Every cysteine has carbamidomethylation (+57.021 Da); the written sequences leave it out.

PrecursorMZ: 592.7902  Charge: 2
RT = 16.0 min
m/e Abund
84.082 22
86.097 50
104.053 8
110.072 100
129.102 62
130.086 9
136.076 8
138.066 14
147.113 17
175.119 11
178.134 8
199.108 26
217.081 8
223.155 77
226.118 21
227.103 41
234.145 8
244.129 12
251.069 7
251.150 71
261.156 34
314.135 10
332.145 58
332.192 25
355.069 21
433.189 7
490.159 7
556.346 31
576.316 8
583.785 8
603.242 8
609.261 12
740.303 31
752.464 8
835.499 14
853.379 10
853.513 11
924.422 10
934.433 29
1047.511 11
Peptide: HLGADDMIANK
Probability correct: 99%
PTMs: none
Calculated mass: 1183.5656 Da
Mass error: +0.2 ppm
Observed mass: 1183.566 Da
Labelled peaks: y1 +K = 147.113; y2 +N = 261.156; y3 +A = 332.192; y5 +MI = 576.316; y9 = 934.433; y10 +L = 1047.511; b2 +HL = 251.150; b6 = 609.261; b7 +M = 740.303; b8 +I = 853.379; b9 +A = 924.422; y1-H2O = 129.102; y1-NH3 = 130.086; y2-NH3 = 244.129; a2 = 223.155; precursor-H2O++ = 583.785; imm K-NH3 = 84.082; imm L/I = 86.097; imm M = 104.053; imm H = 110.072

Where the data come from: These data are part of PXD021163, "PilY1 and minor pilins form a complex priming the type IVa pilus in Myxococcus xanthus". The specimen is from Myxococcus xanthus DK 1622. Sample details: strain: DK1622 derivative. Digestion: trypsin. Instrument for these spectra: Q Exactive.